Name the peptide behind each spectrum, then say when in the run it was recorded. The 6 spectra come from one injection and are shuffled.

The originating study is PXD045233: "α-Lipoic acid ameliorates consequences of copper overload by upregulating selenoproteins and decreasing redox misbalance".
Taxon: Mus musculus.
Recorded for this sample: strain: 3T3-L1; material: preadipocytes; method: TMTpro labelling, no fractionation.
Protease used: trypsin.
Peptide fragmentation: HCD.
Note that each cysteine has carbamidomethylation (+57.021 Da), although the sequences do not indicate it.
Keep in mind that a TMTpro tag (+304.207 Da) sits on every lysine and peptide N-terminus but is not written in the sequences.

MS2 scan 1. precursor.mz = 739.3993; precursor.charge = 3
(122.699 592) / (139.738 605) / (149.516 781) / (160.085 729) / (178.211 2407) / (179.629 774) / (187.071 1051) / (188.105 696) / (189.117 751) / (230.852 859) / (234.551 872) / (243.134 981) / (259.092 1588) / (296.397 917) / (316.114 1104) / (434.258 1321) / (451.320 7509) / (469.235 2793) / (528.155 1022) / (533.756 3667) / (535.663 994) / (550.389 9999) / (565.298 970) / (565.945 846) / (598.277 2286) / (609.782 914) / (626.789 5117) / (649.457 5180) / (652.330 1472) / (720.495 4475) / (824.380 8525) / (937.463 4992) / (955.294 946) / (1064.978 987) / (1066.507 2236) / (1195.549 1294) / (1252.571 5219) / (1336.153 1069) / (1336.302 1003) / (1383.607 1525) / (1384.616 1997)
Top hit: EMSGDLEQ(deam)GMLAVVK
Probability correct: 99%
Alternatives: none
Annotated peaks:
internal Q(deam)G	187.071
internal LE	243.134
internal EQ(deam)	259.092
internal EQ(deam)G	316.114
b1	434.258
y1	451.320
y2	550.389
b2	565.298
y3	649.457
b3	652.330
y4	720.495
b5	824.380
b6	937.463
b7	1066.507
b8	1195.549
b9	1252.571
b10	1383.607
b10+i	1384.616
Elution time: 79.3 minutes

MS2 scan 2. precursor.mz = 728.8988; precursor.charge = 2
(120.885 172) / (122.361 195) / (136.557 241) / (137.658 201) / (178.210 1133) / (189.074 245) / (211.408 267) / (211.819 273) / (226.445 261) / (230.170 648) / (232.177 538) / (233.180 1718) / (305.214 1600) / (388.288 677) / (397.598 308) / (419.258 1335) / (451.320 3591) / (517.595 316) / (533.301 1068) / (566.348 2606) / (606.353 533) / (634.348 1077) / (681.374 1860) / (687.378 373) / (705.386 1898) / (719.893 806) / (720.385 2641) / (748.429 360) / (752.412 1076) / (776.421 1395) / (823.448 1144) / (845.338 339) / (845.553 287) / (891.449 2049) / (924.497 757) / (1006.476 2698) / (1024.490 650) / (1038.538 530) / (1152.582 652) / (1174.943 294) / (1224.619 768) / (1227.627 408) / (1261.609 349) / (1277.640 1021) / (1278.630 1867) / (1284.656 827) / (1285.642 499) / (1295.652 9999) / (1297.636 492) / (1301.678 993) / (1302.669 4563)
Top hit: NNTAADDK
Probability correct: 99%
Alternatives: none
Annotated peaks:
tag ion	305.214
b1	419.258
y1	451.320
b2	533.301
y2	566.348
a3	606.353
b3	634.348
y3	681.374
b4-H2O	687.378
b4	705.386
prec-H2O^2	719.893
prec-NH3^2	720.385
a5	748.429
y4	752.412
b5	776.421
y5	823.448
b6	891.449
y6	924.497
b7	1006.476
y7	1038.538
Elution time: 33.2 minutes

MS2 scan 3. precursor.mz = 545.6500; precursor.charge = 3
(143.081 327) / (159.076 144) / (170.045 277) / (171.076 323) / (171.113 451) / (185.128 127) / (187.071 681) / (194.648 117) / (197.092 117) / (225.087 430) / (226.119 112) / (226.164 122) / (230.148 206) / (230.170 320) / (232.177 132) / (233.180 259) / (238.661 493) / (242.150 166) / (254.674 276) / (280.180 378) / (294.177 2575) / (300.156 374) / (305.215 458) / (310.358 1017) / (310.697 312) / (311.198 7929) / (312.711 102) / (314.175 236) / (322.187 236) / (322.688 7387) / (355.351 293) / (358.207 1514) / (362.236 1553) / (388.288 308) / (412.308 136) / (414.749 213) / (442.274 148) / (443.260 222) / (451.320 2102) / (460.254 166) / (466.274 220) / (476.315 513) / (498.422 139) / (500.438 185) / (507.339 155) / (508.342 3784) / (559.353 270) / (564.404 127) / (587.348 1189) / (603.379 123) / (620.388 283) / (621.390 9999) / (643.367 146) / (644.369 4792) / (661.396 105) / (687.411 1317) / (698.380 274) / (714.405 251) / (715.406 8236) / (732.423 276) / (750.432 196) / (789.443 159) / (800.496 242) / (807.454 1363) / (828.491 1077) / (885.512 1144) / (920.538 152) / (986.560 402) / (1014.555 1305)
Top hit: GPQGALGEP(ox)GK
Probability correct: 90%
Alternatives: none
Annotated peaks:
internal P(ox)G-CO	143.081
internal GE-CO	159.076
internal P(ox)G	171.076
internal LG	171.113
internal AL	185.128
internal GE	187.071
internal PQ	226.119
y1^2	226.164
internal GAL	242.150
y2^2	254.674
internal LGE	300.156
tag ion	305.215
y3^2	311.198
b1	362.236
y1	451.320
y2	508.342
a3	559.353
b3	587.348
y3-H2O	603.379
y3	621.390
b4	644.369
a5	687.411
b5-NH3	698.380
b5	715.406
y4-H2O	732.423
y4	750.432
y5-H2O	789.443
a6	800.496
y5	807.454
b6	828.491
b7	885.512
y6	920.538
a8	986.560
b8	1014.555
Elution time: 45.2 minutes

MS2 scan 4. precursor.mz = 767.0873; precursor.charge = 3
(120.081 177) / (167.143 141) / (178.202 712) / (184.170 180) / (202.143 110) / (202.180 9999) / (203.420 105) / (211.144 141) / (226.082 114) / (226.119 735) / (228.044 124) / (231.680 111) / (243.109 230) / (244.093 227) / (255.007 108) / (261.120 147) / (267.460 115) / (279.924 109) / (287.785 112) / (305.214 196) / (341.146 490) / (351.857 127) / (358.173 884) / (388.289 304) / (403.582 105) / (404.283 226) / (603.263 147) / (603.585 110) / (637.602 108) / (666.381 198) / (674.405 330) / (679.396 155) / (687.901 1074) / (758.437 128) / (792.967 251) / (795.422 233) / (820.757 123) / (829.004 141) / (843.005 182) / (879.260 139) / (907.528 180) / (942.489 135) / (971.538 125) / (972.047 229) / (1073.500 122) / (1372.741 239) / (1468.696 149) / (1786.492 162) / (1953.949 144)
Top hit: VFDEFKPLVEEPQN
Probability correct: 99%
Alternatives: none
Annotated peaks:
F immonium	120.081
y2-H2O	243.109
y2-NH3	244.093
y2	261.120
tag ion	305.214
y3-NH3	341.146
y3	358.173
b1	404.283
b3	666.381
b6^2	687.901
b8^2	792.967
b4	795.422
b5	942.489
b11^2	971.538
b11^2+i	972.047
Elution time: 78.7 minutes

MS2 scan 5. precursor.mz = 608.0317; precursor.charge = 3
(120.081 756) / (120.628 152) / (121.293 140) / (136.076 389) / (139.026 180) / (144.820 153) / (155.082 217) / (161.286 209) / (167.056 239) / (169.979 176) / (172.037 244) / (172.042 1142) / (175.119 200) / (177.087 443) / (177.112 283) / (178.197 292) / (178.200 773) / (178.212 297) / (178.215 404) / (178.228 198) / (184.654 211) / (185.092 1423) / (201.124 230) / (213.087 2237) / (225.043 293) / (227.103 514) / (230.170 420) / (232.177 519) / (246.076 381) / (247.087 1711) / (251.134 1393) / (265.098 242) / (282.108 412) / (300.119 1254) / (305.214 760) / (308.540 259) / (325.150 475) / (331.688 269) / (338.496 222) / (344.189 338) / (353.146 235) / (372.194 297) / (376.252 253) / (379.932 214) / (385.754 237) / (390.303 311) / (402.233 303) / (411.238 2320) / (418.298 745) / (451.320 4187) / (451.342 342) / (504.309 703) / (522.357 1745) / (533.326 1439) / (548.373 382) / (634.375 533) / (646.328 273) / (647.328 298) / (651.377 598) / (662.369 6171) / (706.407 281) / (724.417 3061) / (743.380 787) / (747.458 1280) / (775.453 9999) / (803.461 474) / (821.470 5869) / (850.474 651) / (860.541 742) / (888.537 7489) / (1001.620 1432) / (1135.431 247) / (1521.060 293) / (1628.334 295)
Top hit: IDELLIPDSAK
Probability correct: 99%
Alternatives: none
Annotated peaks:
internal PD-CO	185.092
internal PD	213.087
internal PDS-H2O	282.108
internal PDS	300.119
tag ion	305.214
a1	390.303
y5-H2O^2	402.233
y5^2	411.238
b1	418.298
y1	451.320
y2	522.357
b2	533.326
a3	634.375
b3	662.369
y4-H2O	706.407
y4	724.417
a4	747.458
b4	775.453
y5-H2O	803.461
y5	821.470
a5	860.541
b5	888.537
b6	1001.620
Elution time: 76.0 minutes

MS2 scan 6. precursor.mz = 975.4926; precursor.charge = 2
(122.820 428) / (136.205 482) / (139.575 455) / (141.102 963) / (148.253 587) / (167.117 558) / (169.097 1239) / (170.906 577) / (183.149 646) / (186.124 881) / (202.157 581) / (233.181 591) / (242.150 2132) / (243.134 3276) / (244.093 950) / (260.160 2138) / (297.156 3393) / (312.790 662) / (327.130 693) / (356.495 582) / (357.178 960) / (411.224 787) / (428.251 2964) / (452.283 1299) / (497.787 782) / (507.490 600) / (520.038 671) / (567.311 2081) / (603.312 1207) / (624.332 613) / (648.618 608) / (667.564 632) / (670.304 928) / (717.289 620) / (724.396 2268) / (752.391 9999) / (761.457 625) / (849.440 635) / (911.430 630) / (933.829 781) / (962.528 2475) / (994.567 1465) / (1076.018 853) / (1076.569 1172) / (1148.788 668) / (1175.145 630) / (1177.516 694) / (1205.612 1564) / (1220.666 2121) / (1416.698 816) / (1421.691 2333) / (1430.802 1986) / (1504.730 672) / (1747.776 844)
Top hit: FDGQPINETDTPAQL
Probability correct: 99%
Alternatives: none
Annotated peaks:
internal PA-CO	141.102
internal PA	169.097
y2-H2O	242.150
y2-NH3	243.134
internal NE	244.093
y2	260.160
internal PAQ	297.156
internal INE	357.178
y4-NH3	411.224
y4	428.251
b1	452.283
b2	567.311
b3	624.332
internal PINETD	670.304
a4	724.396
b4	752.391
b5	849.440
b6	962.528
b7	1076.569
b8	1205.612
b10	1421.691
b11-H2O	1504.730
Elution time: 68.8 minutes